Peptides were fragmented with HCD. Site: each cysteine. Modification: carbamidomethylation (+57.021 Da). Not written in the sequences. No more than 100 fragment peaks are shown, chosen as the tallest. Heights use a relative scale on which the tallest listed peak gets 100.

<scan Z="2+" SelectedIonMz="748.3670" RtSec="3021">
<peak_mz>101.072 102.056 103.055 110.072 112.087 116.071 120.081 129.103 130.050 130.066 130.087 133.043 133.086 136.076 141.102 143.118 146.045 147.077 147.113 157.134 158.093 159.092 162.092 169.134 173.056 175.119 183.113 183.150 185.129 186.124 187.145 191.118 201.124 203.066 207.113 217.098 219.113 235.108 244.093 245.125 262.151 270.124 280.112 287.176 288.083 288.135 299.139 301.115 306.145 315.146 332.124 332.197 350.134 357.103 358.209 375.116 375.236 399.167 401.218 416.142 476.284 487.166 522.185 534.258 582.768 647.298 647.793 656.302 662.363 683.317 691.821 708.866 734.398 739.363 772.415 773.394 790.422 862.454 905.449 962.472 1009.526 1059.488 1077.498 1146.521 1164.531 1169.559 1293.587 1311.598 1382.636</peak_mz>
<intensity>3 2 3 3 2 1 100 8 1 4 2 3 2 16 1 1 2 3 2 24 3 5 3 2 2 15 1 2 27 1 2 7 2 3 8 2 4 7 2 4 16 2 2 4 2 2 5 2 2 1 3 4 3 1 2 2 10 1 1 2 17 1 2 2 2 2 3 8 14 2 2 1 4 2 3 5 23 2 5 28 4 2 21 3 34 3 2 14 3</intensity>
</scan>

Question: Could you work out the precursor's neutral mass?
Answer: 1494.719 Da, from (m/z − 1.00728) × 2.

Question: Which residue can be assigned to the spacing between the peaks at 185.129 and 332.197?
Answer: A residue mass of 147.068, that of phenylalanine (F), matches the observed gap of 147.068.

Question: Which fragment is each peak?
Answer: 175.12 -> y1, 262.15 -> y2, 375.24 -> y3, 476.28 -> y4, 662.36 -> y5, 790.42 -> y6, 905.45 -> y7, 962.47 -> y8, 1077.50 -> y9, 1164.53 -> y10, 582.77 -> y10^2, 1311.60 -> y11, 656.30 -> y11^2, 1382.64 -> y12, 691.82 -> y12^2, 185.13 -> b2, 332.20 -> b3, 534.26 -> b5, 158.09 -> y1-NH3, 245.13 -> y2-NH3, 358.21 -> y3-NH3, 772.42 -> y6-H2O, 773.39 -> y6-NH3, 1059.49 -> y9-H2O, 1146.52 -> y10-H2O, 1293.59 -> y11-H2O, 647.30 -> y11-H2O^2, 647.79 -> y11-NH3^2, 401.22 -> b4-H2O, 157.13 -> a2, 739.36 -> precursor-H2O^2, 173.06 -> internal DG, 183.11 -> internal LS-H2O, 191.12 -> internal AF-CO, 201.12 -> internal LS, 203.07 -> internal SD, 207.11 -> internal FS-CO, 217.10 -> internal FS-H2O, 219.11 -> internal AF, 235.11 -> internal FS, 244.09 -> internal DQ, 270.12 -> internal WT-H2O, 288.08 -> internal DGD, 288.14 -> internal WT, 301.12 -> internal GDQ, 306.15 -> internal AFS, 315.15 -> internal QW, 332.12 -> internal FSD-H2O, 350.13 -> internal FSD, 375.12 -> internal SDGD, 416.14 -> internal DGDQ, 101.07 -> imm(Q), 112.09 -> imm(R-NH3), 120.08 -> imm(F), 159.09 -> imm(W)

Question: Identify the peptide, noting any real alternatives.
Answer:
1. LAFSDGDQWTLSR - 99%

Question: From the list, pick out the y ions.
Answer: y1, y2, y3, y4, y5, y6, y7, y8, y9, y10, y11 and y12.